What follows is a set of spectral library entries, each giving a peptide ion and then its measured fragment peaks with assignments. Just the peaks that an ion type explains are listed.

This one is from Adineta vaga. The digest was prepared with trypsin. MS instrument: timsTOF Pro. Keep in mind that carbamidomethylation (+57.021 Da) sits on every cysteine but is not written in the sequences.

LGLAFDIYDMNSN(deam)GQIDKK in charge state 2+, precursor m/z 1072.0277
m/z:266.1841 height:18 ann:b3-H2O
m/z:334.1386 height:49 ann:internal-AFD
m/z:355.2333 height:22 ann:b4
m/z:390.2324 height:77 ann:y3
m/z:502.3070 height:16 ann:b5
m/z:503.3143 height:52 ann:y4
m/z:589.3361 height:53 ann:a6
m/z:599.3107 height:17 ann:b6-H2O
m/z:617.2717 height:20 ann:y11-NH3^2
m/z:617.3264 height:100 ann:b6
m/z:631.3879 height:20 ann:y5
m/z:688.3963 height:48 ann:y6
m/z:702.4174 height:26 ann:a7
m/z:730.4114 height:58 ann:b7
m/z:803.4353 height:25 ann:y7
m/z:872.4383 height:16 ann:y8-H2O
m/z:890.4479 height:29 ann:y8
m/z:893.4695 height:18 ann:b8
m/z:894.9216 height:19 ann:y15^2
m/z:930.4460 height:16 ann:y16^2
m/z:987.4611 height:19 ann:y9-NH3
m/z:1004.4943 height:17 ann:y9
m/z:1008.5059 height:44 ann:b9
m/z:1009.5051 height:50 ann:b9 13C
m/z:1063.0133 height:16 ann:precursor-H2O^2
m/z:1063.5256 height:41 ann:precursor-NH3^2
m/z:1233.5444 height:18 ann:y11-NH3
m/z:1250.5569 height:26 ann:y11
m/z:1413.6232 height:28 ann:y12
m/z:1526.7086 height:47 ann:y13
Certainty: high, 98%

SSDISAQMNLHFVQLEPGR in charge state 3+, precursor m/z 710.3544
m/z:272.0862 height:21 ann:b3-H2O
m/z:290.0985 height:28 ann:b3
m/z:316.1524 height:5 ann:internal-SDI
m/z:329.1925 height:11 ann:y3
m/z:375.1893 height:10 ann:a4
m/z:403.1834 height:14 ann:b4
m/z:571.3212 height:8 ann:y5
m/z:655.3559 height:14 ann:y11^2
m/z:682.3595 height:5 ann:y6-NH3
m/z:699.3807 height:12 ann:y6
m/z:720.8771 height:24 ann:y12^2
m/z:775.8977 height:4 ann:y13-H2O^2
m/z:776.3938 height:8 ann:y13-NH3^2
m/z:798.4453 height:23 ann:y7
m/z:820.4251 height:24 ann:y14^2
m/z:855.4272 height:11 ann:y15-NH3^2
m/z:863.9367 height:100 ann:y15^2
m/z:920.4837 height:15 ann:y16^2
m/z:945.5178 height:23 ann:y8
m/z:977.9938 height:18 ann:y17^2
m/z:1082.5699 height:10 ann:y9
m/z:1195.6639 height:4 ann:y10
Certainty: high, 99%

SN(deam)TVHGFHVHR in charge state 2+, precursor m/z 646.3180
m/z:304.1118 height:15 ann:b3
m/z:445.2276 height:11 ann:y7^2
m/z:494.7632 height:8 ann:y8^2
m/z:540.2474 height:8 ann:b5
m/z:545.2956 height:68 ann:y9^2
m/z:548.3074 height:13 ann:y4
m/z:602.8005 height:30 ann:y10^2
m/z:637.3162 height:34 ann:precursor-H2O^2
m/z:735.3620 height:11 ann:y6-NH3
m/z:744.3382 height:10 ann:b7
m/z:752.3974 height:100 ann:y6
m/z:872.4336 height:8 ann:y7-NH3
m/z:881.3813 height:8 ann:b8
m/z:889.4460 height:32 ann:y7
m/z:980.4620 height:10 ann:b9
m/z:988.5216 height:14 ann:y8
m/z:1099.4934 height:8 ann:b10-H2O
Certainty: high, 98%

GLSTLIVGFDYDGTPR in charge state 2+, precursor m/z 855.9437
m/z:328.2225 height:4 ann:internal-TLI
m/z:341.1837 height:16 ann:b4-H2O
m/z:359.1930 height:5 ann:b4
m/z:415.2538 height:7 ann:internal-LSTL
m/z:430.2419 height:19 ann:y4
m/z:444.2833 height:20 ann:a5
m/z:454.2672 height:40 ann:b5-H2O
m/z:472.2794 height:45 ann:b5
m/z:545.2702 height:9 ann:y5
m/z:557.3678 height:14 ann:a6
m/z:567.3513 height:22 ann:b6-H2O
m/z:585.3619 height:36 ann:b6
m/z:620.3066 height:4 ann:y11^2
m/z:656.4349 height:6 ann:a7
m/z:666.4189 height:12 ann:b7-H2O
m/z:684.4301 height:21 ann:b7
m/z:708.3333 height:19 ann:y6
m/z:718.8530 height:4 ann:y13-NH3^2
m/z:741.4397 height:8 ann:b8
m/z:823.3564 height:25 ann:y7
m/z:846.9265 height:4 ann:precursor-H2O^2
m/z:970.4246 height:23 ann:y8
m/z:1009.4492 height:3 ann:y9-H2O
m/z:1027.4456 height:100 ann:y9
m/z:1126.5126 height:68 ann:y10
m/z:1239.6011 height:35 ann:y11
m/z:1352.6824 height:4 ann:y12
m/z:1353.6830 height:5 ann:y12 13C
Certainty: high, 99%